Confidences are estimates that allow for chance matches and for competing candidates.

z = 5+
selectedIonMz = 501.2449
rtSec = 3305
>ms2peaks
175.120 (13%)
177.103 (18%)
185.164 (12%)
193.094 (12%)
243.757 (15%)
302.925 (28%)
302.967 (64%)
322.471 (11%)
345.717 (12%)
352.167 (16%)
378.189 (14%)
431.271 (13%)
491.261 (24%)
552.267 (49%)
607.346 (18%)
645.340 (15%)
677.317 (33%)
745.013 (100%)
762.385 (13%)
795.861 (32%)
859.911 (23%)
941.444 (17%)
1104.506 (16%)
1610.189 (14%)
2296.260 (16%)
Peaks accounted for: [(175.120, "y1+ +R"), (431.271, "y3+ +QK"), (762.385, "y6+ +EMA"), (552.267, "y9++ +PED"), (795.861, "y13++"), (859.911, "y14++ +K"), (941.444, "y15++ +Y"), (745.013, "y18+++ +GFF"), (352.167, "int(GFF)")]
Putative peptide: VGLGFFYKDEDKPEDEMAQKR, 90%
Chemical formula: C111H168N28O36S; Mass error: -0.6 ppm; Intensity explained: 46%; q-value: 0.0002; Order taken from the database: V1-L3, G4-F6, D9-K12, P13-D15, E16-A18, Q19-K20

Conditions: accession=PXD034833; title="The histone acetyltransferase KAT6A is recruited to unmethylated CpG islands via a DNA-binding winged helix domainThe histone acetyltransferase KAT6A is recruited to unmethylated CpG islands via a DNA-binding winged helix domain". The sample was sourced from Homo sapiens. The sample: strain: HEK293; material: cells; extract: FLAG immunoprecipitation. Digestion: trypsin. Fragmentation: HCD; instrument: Q Exactive HF.